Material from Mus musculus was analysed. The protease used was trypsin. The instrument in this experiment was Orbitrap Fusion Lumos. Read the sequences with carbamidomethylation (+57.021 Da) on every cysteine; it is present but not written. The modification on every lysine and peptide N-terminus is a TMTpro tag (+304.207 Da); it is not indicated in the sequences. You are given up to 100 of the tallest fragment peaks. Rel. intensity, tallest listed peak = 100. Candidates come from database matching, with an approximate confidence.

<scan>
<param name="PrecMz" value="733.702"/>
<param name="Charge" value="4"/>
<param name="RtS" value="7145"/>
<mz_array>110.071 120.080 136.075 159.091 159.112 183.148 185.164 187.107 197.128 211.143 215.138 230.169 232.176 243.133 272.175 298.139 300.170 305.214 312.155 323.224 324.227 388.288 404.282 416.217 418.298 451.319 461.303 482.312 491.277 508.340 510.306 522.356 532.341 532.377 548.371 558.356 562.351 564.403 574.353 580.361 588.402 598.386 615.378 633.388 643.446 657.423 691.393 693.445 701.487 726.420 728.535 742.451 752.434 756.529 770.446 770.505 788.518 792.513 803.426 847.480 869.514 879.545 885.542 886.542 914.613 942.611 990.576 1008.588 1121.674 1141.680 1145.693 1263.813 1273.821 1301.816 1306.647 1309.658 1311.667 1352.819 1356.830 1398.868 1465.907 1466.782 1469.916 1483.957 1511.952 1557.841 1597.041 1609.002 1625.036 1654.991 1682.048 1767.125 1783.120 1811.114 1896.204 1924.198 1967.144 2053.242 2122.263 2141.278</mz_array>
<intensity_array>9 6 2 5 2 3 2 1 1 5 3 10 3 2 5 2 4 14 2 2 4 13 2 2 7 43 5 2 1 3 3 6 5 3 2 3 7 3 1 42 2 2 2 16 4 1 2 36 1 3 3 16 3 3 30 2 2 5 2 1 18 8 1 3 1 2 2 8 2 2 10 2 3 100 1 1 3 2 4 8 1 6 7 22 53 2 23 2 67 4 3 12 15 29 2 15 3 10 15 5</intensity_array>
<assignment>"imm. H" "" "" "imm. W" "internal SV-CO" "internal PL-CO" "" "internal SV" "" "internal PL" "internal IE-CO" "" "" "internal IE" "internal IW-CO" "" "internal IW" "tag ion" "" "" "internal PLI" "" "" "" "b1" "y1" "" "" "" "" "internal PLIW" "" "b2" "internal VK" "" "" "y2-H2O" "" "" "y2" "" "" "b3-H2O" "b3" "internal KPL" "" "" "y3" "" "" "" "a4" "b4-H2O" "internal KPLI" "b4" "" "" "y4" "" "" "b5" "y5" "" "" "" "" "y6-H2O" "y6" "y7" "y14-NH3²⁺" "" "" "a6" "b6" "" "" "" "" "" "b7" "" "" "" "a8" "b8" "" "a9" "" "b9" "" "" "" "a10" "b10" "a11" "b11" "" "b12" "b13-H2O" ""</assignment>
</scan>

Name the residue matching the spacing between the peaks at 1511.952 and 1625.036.
The residue mass of leucine or isoleucine (L/I) is 113.084, which matches the gap of 113.084.

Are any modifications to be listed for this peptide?
No.

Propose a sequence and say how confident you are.
LNTHVKPLIWIESVIEK
Estimated confidence: very strong, 99%

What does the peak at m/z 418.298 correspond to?
m/z 418.298 is labelled b1, which refers to the first residue (L), charge 1+.